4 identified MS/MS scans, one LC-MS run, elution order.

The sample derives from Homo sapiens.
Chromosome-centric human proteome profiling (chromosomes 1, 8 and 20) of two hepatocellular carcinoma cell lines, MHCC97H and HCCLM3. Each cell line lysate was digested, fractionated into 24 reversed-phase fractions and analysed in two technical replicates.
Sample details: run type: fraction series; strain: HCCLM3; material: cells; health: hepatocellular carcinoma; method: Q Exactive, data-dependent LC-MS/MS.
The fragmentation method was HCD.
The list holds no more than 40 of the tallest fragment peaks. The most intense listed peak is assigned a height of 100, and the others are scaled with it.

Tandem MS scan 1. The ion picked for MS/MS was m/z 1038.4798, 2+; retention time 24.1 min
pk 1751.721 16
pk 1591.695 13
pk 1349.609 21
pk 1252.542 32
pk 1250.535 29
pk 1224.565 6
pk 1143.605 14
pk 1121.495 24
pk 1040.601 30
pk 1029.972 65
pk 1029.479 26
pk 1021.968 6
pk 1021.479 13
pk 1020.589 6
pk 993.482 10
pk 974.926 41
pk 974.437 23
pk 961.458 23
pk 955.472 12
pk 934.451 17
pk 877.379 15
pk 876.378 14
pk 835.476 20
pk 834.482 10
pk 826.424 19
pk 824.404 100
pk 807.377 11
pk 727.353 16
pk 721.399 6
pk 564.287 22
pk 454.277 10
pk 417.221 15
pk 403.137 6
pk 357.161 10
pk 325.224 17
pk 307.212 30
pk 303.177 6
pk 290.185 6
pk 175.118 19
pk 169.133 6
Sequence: KPVC(+57.02)NQVEC(+57.02)HPYFNQR, confident
Elemental formula: C89H134N28O26S2
Peak assignments:
175.12 y(1)
303.18 y(2)
417.22 y(3)
564.29 y(4)
824.40 y(6)
961.46 y(7)
1121.50 y(8)
1250.54 y(9)
1591.70 y(12)
1751.72 y(13)
876.38 y(13)²⁺
974.44 y(15)²⁺
325.22 b(3)
727.35 b(6)
826.42 b(7)
955.47 b(8)
1252.54 b(10)
1349.61 b(11)
807.38 y(6)-NH3
307.21 b(3)-H2O
1224.57 a(10)
1029.48 precursor-H2O²⁺
1029.97 precursor-NH3²⁺
357.16 int(PVC(+57.02))
403.14 int(C(+57.02)NQ)

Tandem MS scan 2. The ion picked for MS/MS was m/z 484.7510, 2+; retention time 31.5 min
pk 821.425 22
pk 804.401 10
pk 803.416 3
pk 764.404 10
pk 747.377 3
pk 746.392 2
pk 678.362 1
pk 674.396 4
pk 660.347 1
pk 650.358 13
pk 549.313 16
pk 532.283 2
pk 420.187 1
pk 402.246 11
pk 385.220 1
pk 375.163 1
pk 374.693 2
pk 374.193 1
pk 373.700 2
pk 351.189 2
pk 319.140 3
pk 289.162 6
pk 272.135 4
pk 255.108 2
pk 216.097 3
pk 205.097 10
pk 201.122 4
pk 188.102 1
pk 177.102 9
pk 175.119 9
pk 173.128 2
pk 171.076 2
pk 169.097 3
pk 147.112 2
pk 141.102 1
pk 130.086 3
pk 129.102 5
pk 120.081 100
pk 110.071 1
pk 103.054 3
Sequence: FGNTFLNR, confident
Elemental formula: C44H65N13O12
Peak assignments:
175.12 y(1)
289.16 y(2)
402.25 y(3)
549.31 y(4)
650.36 y(5)
764.40 y(6)
821.43 y(7)
205.10 b(2)
319.14 b(3)
420.19 b(4)
272.14 y(2)-NH3
385.22 y(3)-NH3
532.28 y(4)-NH3
746.39 y(6)-H2O
747.38 y(6)-NH3
373.70 y(6)-H2O²⁺
374.19 y(6)-NH3²⁺
803.42 y(7)-H2O
804.40 y(7)-NH3
177.10 a(2)
188.10 int(NT-CO)
216.10 int(NT)
120.08 Imm-F

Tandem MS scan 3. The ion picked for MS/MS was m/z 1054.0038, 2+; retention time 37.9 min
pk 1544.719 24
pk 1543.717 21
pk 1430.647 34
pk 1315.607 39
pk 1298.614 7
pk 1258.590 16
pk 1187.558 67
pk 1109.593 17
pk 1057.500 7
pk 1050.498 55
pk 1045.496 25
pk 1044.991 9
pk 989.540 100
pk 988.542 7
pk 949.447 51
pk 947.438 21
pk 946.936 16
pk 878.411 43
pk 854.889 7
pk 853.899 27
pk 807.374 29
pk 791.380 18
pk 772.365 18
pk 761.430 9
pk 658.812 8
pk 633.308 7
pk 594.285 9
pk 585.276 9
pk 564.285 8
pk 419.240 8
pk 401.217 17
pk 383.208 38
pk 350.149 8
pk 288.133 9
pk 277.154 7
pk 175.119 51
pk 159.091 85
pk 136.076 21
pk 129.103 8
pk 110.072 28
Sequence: LTWYLDGAHTASSAQAC(+57.02)VR, confident
Elemental formula: C91H139N27O29S
Peak assignments:
175.12 y(1)
633.31 y(5)
791.38 y(7)
878.41 y(8)
949.45 y(9)
1050.50 y(10)
1187.56 y(11)
594.29 y(11)²⁺
1258.59 y(12)
1315.61 y(13)
1430.65 y(14)
1543.72 y(15)
772.37 y(15)²⁺
853.90 y(16)²⁺
946.94 y(17)²⁺
401.22 b(3)
564.29 b(4)
1057.50 b(9)
658.81 b(12)²⁺
585.28 y(11)-H2O²⁺
383.21 b(3)-H2O
1298.61 b(12)-H2O
1044.99 precursor-H2O²⁺
1045.50 precursor-NH3²⁺
277.15 int(YL)
288.13 int(TW)
350.15 int(WY)
110.07 Imm-H
136.08 Imm-Y
159.09 Imm-W
947.44 y(17)²⁺ M+1
1544.72 y(15) M+1

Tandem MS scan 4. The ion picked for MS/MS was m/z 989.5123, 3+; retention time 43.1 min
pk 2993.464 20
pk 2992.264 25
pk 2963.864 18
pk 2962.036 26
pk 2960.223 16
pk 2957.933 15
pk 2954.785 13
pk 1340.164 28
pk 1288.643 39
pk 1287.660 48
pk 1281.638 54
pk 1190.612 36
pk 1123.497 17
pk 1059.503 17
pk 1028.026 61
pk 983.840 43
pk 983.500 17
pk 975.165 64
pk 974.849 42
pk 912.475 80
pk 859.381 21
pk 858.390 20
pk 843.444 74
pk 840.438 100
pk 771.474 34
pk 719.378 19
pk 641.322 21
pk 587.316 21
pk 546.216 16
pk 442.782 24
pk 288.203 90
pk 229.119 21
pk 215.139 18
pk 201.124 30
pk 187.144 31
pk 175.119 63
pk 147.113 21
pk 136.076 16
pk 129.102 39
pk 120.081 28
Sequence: TLSERPLDFLDLERPPTTPQNEEIR, fairly confident
Elemental formula: C129H208N36O44
Peak assignments:
175.12 y(1)
288.20 y(2)
1281.64 y(11)
641.32 y(11)²⁺
719.38 y(12)²⁺
840.44 y(14)²⁺
1028.03 y(17)²⁺
1190.61 y(20)²⁺
215.14 b(2)
587.32 b(5)
912.48 b(8)
1287.66 b(11)
843.44 b(14)²⁺
1340.16 b(23)²⁺
187.14 a(2)
983.50 precursor-H2O³⁺
983.84 precursor-NH3³⁺
201.12 int(LS)
229.12 int(LD)
120.08 Imm-F